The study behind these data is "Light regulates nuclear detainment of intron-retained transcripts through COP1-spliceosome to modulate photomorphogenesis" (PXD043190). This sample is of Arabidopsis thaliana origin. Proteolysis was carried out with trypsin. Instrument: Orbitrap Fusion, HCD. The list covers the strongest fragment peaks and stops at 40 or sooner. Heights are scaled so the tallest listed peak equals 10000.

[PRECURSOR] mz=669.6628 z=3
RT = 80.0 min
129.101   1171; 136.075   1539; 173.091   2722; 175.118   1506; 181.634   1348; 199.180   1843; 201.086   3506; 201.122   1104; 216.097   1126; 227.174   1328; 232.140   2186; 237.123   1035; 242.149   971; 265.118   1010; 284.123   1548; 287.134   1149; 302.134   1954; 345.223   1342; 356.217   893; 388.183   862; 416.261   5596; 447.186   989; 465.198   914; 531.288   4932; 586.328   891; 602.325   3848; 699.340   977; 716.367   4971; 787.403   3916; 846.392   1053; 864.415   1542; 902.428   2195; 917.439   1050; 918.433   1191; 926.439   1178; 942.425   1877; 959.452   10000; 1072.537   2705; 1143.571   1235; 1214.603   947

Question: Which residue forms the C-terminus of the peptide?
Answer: Arginine, symbol R.

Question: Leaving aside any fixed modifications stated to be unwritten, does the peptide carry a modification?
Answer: No.

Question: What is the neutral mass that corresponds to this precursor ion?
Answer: 2005.967 Da; that is (m/z − 1.00728) times 3.

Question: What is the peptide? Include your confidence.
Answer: AETYLSQAALGDANADAIGR
Est. probability: 99%
Other contenders: none close

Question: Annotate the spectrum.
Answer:
m/z 136.08: imm(Y)
m/z 173.09: a(2)
m/z 175.12: y(1)
m/z 201.09: b(2)
m/z 201.12: internal-LS
m/z 216.10: internal-SQ
m/z 232.14: y(2)
m/z 237.12: internal-TY-CO
m/z 242.15: internal-ALG
m/z 265.12: internal-TY
m/z 284.12: b(3)-H2O
m/z 287.13: internal-SQA
m/z 302.13: b(3)
m/z 345.22: y(3)
m/z 416.26: y(4)
m/z 447.19: b(4)-H2O
m/z 465.20: b(4)
m/z 531.29: y(5)
m/z 602.33: y(6)
m/z 699.34: y(7)-NH3
m/z 716.37: y(7)
m/z 787.40: y(8)
m/z 846.39: b(8)-H2O
m/z 864.42: b(8)
m/z 902.43: y(9)
m/z 917.44: b(9)-H2O
m/z 942.43: y(10)-NH3
m/z 959.45: y(10)
m/z 1072.54: y(11)
m/z 1143.57: y(12)
m/z 1214.60: y(13)

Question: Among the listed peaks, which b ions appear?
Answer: b2, b3, b4 and b8.

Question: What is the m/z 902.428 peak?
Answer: m/z: 902.428 | Ion: y(9) | Description: the last 9 residues (DANADAIGR), charge 1+